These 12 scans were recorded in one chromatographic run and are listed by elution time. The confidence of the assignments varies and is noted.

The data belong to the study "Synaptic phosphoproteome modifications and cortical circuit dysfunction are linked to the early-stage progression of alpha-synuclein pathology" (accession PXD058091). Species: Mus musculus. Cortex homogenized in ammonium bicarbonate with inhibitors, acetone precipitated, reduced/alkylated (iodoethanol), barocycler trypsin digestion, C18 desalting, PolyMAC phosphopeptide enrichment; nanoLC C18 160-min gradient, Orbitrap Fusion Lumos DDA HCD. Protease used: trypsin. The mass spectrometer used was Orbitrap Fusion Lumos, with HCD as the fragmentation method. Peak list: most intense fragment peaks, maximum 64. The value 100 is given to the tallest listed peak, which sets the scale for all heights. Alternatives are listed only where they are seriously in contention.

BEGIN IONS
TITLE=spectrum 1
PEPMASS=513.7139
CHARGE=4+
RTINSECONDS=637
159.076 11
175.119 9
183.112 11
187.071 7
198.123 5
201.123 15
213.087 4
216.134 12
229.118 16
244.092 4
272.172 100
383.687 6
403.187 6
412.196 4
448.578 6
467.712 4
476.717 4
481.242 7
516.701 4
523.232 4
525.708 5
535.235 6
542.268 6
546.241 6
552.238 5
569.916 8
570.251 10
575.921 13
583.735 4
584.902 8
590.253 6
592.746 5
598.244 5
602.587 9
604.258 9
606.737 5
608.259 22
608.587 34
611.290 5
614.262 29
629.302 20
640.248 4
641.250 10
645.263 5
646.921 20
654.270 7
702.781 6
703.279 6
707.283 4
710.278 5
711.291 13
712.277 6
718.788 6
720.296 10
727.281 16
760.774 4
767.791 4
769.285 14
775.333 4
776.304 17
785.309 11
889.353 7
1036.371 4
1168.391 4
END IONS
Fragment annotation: y1 +R (175.119), y2 +P (272.172), y5 +NSS[+79.9663] (640.248), y6 +S (727.281), y9 2+ +EGH (525.708), y13 2+ (769.285), y15 3+ +SK (584.902), y16 3+ +A (608.587), y17 3+ +D (646.921), b2 +ID (229.118), y5-H3PO4 (542.268), y6-H3PO4 (629.302), y7-H3PO4 2+ (383.687), y8-H3PO4 2+ (412.196), y9-H3PO4 2+ (476.717), y9-H2O 2+ (516.701), y13-H3PO4 2+ (720.296), y13-NH3 2+ (760.774), b12-H2O 2+ (654.270), a2 (201.123), internal AS (159.076), internal DA (187.071), internal SK-H2O (198.123), internal SK (216.134), internal NE (244.092)
Best hit: IDASKNEEDEGHSNSS[+79.9663]PR
Est. probability: 90%
Competing matches: IDASKNEEDEGHSNS[+79.9663]SPR 5%
These differ only in where the modification sits.
Stretches of unproven order: S4-K5, N6-D9, E10-H12, N14-S16

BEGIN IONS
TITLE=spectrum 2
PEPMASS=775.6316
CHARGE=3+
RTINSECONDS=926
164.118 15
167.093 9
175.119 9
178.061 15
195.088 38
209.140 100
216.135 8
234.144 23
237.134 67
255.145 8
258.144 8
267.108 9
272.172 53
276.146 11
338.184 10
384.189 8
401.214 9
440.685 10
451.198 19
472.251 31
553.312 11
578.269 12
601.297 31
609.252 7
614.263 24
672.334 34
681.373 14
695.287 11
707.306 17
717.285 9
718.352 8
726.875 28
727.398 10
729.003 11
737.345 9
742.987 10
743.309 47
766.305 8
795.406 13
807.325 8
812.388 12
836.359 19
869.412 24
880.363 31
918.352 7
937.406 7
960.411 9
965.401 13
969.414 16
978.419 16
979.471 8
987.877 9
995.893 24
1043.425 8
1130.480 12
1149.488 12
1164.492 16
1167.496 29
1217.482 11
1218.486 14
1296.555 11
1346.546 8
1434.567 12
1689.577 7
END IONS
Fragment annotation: y2 +SK (234.144), y4 +GC[+57.0215] (451.198), y5 +Y (614.263), y6 +E (743.309), y7 +H (880.363), y7 2+ (440.685), y8 +Y (1043.425), y10 +SS (1217.482), y10 2+ (609.252), y11 +E (1346.546), y12 2+ +S (717.285), b2 +HV (237.134), b3 +T (338.184), y2-H2O (216.135), y18-H3PO4 2+ (995.893), b15-H3PO4 2+ (807.325), a2 (209.140), y10 13C (1218.486)
Best hit: HVTS[+79.9663]NASDSESSYHEYGC[+57.0215]SK
Est. probability: 60%
Competing matches: HVTSNAS[+79.9663]DSESSYHEYGC[+57.0215]SK 35%
These differ only in where the modification sits.

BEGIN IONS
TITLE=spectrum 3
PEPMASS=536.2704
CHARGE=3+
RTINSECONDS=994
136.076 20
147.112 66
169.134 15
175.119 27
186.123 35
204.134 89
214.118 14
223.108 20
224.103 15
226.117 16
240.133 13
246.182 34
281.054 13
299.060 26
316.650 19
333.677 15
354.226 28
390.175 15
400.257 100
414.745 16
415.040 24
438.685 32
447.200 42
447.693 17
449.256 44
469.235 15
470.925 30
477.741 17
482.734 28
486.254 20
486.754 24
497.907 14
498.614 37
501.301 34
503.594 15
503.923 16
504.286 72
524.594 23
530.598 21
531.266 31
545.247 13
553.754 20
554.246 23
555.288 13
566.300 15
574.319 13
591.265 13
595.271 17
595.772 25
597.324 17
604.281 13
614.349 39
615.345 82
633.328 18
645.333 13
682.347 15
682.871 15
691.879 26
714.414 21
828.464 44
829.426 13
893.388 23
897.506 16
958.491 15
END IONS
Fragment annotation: y1 +K (147.112), y2 +G (204.134), y4 +PV (400.257), y5 +T (501.301), y6 +N (615.345), y7 +V (714.414), y8 +N (828.464), b6 2+ (390.175), b7 +N (893.388), b7 2+ (447.200), b9 2+ +VN (553.754), b10 2+ +T (604.281), y2-H2O (186.123), b3-H3PO4 (354.226), b5-H2O 2+ (316.650), b7-NH3 2+ (438.685), b9-NH3 2+ (545.247), b10-H3PO4 2+ (555.288), b10-H2O 2+ (595.271), b10-NH3 2+ (595.772), parent-NH3 3+ (530.598), internal NV (214.118)
Best hit: KRS[+79.9663]PTENVNTPVGK
Est. probability: 98%
Competing matches: none
Stretches of unproven order: K1-E6, P11-V12

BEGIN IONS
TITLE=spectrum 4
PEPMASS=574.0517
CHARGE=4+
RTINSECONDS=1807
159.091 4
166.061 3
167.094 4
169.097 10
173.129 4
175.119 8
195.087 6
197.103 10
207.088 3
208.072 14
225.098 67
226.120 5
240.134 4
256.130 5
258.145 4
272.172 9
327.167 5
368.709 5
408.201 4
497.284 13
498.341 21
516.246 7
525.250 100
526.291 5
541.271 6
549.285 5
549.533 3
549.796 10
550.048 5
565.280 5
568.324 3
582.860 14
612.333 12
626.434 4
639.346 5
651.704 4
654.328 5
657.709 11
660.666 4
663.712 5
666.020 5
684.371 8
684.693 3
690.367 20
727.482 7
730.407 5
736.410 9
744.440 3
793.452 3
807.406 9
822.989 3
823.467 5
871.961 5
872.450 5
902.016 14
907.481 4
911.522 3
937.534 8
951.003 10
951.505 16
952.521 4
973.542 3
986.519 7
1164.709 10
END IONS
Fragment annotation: y1 +R (175.119), y4 +PLL (498.341), y5 +K (626.434), y6 +T (727.482), y11 (1164.709), y11 2+ (582.860), y16 2+ (871.961), y17 2+ +A (907.481), y18 2+ +S (951.003), y19 2+ +A (986.519), y20 3+ +P (690.367), b2 +SH (225.098), y18-H3PO4 2+ (902.016), y19-H3PO4 2+ (937.534), b2-H2O (207.088), a2 (197.103), internal PAA (240.134), internal PAS (256.130), internal PASA (327.167), y18 2+ 13C (951.505)
Best hit: SHPASASAPRS[+79.9663]PPAATTKPLLR
Est. probability: 70%
Competing matches: SHPASAS[+79.9663]APRSPPAATTKPLLR 20%
These differ only in where the modification sits.

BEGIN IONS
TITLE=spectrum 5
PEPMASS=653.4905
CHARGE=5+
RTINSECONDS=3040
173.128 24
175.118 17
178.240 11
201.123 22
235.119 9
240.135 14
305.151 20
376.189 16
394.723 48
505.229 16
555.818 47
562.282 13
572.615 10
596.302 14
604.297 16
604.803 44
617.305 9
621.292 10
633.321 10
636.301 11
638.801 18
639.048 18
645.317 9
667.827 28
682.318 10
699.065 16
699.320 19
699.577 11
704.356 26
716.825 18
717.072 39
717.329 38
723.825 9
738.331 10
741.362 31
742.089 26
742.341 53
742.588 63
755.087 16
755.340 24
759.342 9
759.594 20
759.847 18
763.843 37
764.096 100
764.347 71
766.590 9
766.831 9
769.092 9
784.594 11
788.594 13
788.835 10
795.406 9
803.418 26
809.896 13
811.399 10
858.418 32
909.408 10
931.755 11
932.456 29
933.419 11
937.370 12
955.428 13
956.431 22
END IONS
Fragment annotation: y1 +R (175.118), y6 2+ (394.723), y10 2+ (617.305), y11 2+ +T (667.827), y12 2+ +F (741.362), y13 2+ +H (809.896), y14 2+ +P (858.418), y14 3+ (572.615), b2 +IS (201.123), a2 (173.128)
Best hit: ISTAS[+79.9663]GDGRHYC[+57.0215]YPHFTC[+57.0215]AVDTENIRR
Est. probability: 35%
Competing matches: IST[+79.9663]ASGDGRHYC[+57.0215]YPHFTC[+57.0215]AVDTENIRR 25%; ISTASGDGRHY[+79.9663]C[+57.0215]YPHFTC[+57.0215]AVDTENIRR 20%; ISTASGDGRHYC[+57.0215]Y[+79.9663]PHFTC[+57.0215]AVDTENIRR 5%
These differ only in where the modification sits.

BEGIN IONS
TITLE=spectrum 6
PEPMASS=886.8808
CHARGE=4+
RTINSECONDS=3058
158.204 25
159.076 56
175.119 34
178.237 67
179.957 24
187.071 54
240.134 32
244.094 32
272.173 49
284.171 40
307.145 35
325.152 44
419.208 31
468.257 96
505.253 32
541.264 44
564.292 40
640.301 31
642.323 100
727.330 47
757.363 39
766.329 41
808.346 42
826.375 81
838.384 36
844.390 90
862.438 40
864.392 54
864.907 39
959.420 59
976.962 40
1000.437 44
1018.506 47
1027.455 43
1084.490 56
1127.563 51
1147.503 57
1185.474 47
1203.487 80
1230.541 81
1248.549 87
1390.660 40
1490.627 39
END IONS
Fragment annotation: y2 +HK (284.171), y4 +PS (468.257), y6 +SS (642.323), y8 +SD (844.390), y9 +D (959.420), y11 +DE (1203.487), y14 +SSL (1490.627), y22 3+ (766.329), b2 +GE (187.071), b3 +G (244.094), b9 (826.375), b11 +SS (1000.437), b12 +F (1147.503), b13 +T (1248.549), y11-H2O (1185.474), b9-H2O (808.346), b13-H2O (1230.541), a2 (159.076)
Best hit: GEGSSSLHASSFTPGTS[+79.9663]PTSVSSLDEDSDSSPSHK
Est. probability: 60%
Competing matches: GEGSSSLHASSFTPGT[+79.9663]SPTSVSSLDEDSDSSPSHK 10%; GEGSSSLHASSFTPGTSPTS[+79.9663]VSSLDEDSDSSPSHK 5%; GEGSSSLHASSFTPGTSPT[+79.9663]SVSSLDEDSDSSPSHK 5%
These differ only in where the modification sits.

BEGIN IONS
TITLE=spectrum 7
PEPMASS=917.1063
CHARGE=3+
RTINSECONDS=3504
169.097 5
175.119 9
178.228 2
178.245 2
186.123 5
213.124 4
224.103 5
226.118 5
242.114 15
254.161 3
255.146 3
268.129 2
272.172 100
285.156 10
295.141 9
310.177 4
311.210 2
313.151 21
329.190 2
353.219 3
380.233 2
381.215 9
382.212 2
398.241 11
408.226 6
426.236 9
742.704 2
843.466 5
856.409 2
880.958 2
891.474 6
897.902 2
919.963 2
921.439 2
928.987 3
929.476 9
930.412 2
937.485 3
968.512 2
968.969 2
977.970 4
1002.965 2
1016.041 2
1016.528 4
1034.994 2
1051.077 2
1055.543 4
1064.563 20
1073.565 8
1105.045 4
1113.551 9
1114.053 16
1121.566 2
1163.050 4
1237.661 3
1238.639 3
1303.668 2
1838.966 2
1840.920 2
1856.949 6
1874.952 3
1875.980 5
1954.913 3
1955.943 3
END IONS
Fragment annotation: y1 +R (175.119), y2 +P (272.172), y7 (843.466), b3 +SGP (242.114), b4 +A (313.151), b5 +L (426.236), y2-H2O (254.161), y2-NH3 (255.146), y11-H3PO4 (1237.661), y20-H3PO4 2+ (1113.551), b3-H2O (224.103), b4-H2O (295.141), b5-H2O (408.226), b12-H2O (1073.565), a4 (285.156), a5 (398.241), internal PA (169.097), internal GPA (226.118), y20-H3PO4 2+ 13C (1114.053)
Best hit: SGPALPPEGTLARS[+79.9663]PS[+79.9663]IDSIQKDPR
Est. probability: 60%
Competing matches: SGPALPPEGT[+79.9663]LARS[+79.9663]PSIDSIQKDPR 20%; SGPALPPEGT[+79.9663]LARSPS[+79.9663]IDSIQKDPR 5%
These differ only in where the modification sits.

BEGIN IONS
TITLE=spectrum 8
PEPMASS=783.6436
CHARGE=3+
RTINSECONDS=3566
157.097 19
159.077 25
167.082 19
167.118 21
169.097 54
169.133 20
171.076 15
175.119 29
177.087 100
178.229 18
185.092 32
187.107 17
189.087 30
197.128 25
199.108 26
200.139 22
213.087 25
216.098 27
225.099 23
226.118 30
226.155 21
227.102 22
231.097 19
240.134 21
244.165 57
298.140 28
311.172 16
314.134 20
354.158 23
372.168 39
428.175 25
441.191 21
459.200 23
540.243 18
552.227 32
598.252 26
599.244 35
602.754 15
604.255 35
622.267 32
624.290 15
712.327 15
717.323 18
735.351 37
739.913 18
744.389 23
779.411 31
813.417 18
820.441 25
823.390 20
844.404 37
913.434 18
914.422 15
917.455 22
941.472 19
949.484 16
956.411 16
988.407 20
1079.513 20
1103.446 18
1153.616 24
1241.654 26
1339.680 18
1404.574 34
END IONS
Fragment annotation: y2 +SA (177.087), y8 (820.441), y9 +E (949.484), b3 +FSH (372.168), b4 +S (459.200), b5 +Y (622.267), b6 +L (735.351), y2-H2O (159.077), b3-H2O (354.158), b4-H2O (441.191), b5-H2O (604.255), b6-H2O (717.323)
Best hit: FSHSYLS[+79.9663]DS[+79.9663]DTEAKLTETSA
Est. probability: 45%
Competing matches: FSHSYLSDS[+79.9663]DT[+79.9663]EAKLTETSA 25%; FSHSYLS[+79.9663]DSDT[+79.9663]EAKLTETSA 15%
These differ only in where the modification sits.

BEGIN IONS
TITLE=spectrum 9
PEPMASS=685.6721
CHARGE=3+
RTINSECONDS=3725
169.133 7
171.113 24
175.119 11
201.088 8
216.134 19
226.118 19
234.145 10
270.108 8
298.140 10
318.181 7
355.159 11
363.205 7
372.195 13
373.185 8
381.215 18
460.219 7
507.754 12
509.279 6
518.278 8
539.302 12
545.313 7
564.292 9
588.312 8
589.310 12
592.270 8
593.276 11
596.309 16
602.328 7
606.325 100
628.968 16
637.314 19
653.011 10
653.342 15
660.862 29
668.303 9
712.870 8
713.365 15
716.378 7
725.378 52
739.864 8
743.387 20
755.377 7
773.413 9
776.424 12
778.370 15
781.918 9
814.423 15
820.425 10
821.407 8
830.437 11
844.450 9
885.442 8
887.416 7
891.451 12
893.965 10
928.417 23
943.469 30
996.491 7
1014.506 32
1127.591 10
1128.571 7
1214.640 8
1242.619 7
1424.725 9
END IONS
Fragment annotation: y2 +SK (234.145), y3 +F (381.215), y4 +Q (509.279), y5 +P (606.325), y6 +H (743.387), y6 2+ (372.195), y7 +A (814.423), y8 +E (943.469), y9 +A (1014.506), y9 2+ (507.754), y10 +I (1127.591), y10 2+ (564.292), y11 +D (1242.619), y16 3+ (628.968), b2 +AV (171.113), b3 +F (318.181), b8 (928.417), y2-H2O (216.134), y3-H2O (363.205), y5-H2O (588.312), y6-H2O (725.378), y9-H2O (996.491), y13-H3PO4 (1424.725), y13-H3PO4 2+ (712.870), y15-H3PO4 2+ (820.425), y16-H3PO4 2+ (893.965), b6-H3PO4 (602.328), b8-H3PO4 (830.437), b12-H3PO4 (1214.640), parent-H3PO4 3+ (653.011), internal AE (201.088), internal PQ (226.118), internal PQF (373.185), internal PQFS (460.219), parent-H3PO4 3+ 13C (653.342)
Best hit: AVFSKS[+79.9663]LDIAEAHPQFSK
Est. probability: 90%
Competing matches: AVFS[+79.9663]KSLDIAEAHPQFSK 10%
These differ only in where the modification sits.
Stretches of unproven order: A1-V2, S4-L7, S17-K18

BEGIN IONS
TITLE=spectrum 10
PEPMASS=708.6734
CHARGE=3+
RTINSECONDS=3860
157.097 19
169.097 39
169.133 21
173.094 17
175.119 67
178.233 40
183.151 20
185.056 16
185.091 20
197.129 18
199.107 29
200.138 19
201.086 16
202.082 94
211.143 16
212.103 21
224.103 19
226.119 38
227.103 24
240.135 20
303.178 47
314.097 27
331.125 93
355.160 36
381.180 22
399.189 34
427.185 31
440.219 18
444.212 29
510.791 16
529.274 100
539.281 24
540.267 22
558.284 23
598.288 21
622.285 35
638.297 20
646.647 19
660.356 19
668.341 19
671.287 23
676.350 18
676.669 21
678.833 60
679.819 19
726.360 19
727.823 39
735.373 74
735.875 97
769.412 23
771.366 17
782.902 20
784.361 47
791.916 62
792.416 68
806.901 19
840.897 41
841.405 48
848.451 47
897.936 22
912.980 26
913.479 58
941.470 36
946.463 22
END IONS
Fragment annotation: y1 +R (175.119), y2 +Q (303.178), y4 +PE (529.274), y11 2+ (671.287), y12 2+ +L (727.823), y13 2+ +L (784.361), y14 2+ +L (840.897), b2 +SN (202.082), b3 +E (331.125), b4 +L (444.212), y5-H3PO4 (598.288), y11-H3PO4 2+ (622.285), y12-H3PO4 2+ (678.833), y13-H3PO4 2+ (735.373), y14-H3PO4 2+ (791.916), y15-H3PO4 2+ (848.451), y16-H3PO4 2+ (912.980), b2-NH3 (185.056), b3-NH3 (314.097), b4-NH3 (427.185), b5-H2O (539.281), b5-NH3 (540.267), internal PE-CO (199.107), internal PE (227.103), internal PEQ (355.160), y13-H3PO4 2+ 13C (735.875), y14-H3PO4 2+ 13C (792.416), y14 2+ 13C (841.405)
Best hit: SNELLLLTSREGDS[+79.9663]PEQR
Est. probability: 98%
Competing matches: none
Stretches of unproven order: S1-N2, T8-S14, P15-E16

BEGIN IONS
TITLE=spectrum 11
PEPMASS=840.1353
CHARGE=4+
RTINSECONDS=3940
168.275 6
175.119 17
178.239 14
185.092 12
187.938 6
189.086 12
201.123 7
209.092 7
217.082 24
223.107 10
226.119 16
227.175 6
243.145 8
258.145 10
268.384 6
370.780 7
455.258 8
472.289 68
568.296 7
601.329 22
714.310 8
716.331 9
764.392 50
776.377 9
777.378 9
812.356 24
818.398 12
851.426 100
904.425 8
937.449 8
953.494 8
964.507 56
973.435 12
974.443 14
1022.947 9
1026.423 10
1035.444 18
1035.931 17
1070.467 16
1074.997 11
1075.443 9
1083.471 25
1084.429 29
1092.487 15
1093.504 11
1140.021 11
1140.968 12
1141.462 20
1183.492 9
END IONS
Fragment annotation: y1 +R (175.119), y4 +PVT (472.289), y5 +E (601.329), y6 +Y (764.392), y7 +S (851.426), y8 +L (964.507), b2 +NK (243.145), b6 (716.331), b8 +QE (973.435), b18 2+ (1084.429), b19 2+ +L (1140.968), y4-NH3 (455.258), b2-NH3 (226.119), b18-H3PO4 2+ (1035.444), internal SE-CO (189.086), internal LS (201.123), internal SE (217.082), internal LI (227.175), internal KE (258.145), b8 13C (974.443), b19 2+ 13C (1141.462)
Best hit: NKEQSEQETS[+79.9663]DPERGQEDLILSYEPVTR
Est. probability: 55%
Competing matches: NKEQSEQET[+79.9663]SDPERGQEDLILSYEPVTR 25%; NKEQS[+79.9663]EQETSDPERGQEDLILSYEPVTR 5%
These differ only in where the modification sits.

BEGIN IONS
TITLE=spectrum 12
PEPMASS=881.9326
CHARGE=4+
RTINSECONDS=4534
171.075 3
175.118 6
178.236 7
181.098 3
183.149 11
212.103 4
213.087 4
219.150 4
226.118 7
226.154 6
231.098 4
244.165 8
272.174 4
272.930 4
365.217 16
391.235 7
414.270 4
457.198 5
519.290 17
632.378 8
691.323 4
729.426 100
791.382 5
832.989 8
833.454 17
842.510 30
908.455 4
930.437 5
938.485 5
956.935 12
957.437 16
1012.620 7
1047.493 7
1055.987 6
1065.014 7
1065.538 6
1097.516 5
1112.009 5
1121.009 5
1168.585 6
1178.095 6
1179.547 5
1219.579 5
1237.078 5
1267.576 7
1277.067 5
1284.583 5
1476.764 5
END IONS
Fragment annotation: y1 +R (175.118), y5 (519.290), y6 +L (632.378), y7 +P (729.426), y7 2+ (365.217), y8 +L (842.510), y10 +GI (1012.620), b17 2+ (956.935), b19 2+ +PT (1055.987), b24-NH3 2+ (1277.067), a2 (219.150), internal TE-H2O (213.087), internal PK (226.154), internal TE (231.098), b17 2+ 13C (957.437)
Best hit: FVSDS[+79.9663]PKDAKEPLSTTEPTEEGSGILPLGSVTR
Est. probability: 60%
Competing matches: FVS[+79.9663]DSPKDAKEPLSTTEPTEEGSGILPLGSVTR 15%; FVSDSPKDAKEPLS[+79.9663]TTEPTEEGSGILPLGSVTR 5%
These differ only in where the modification sits.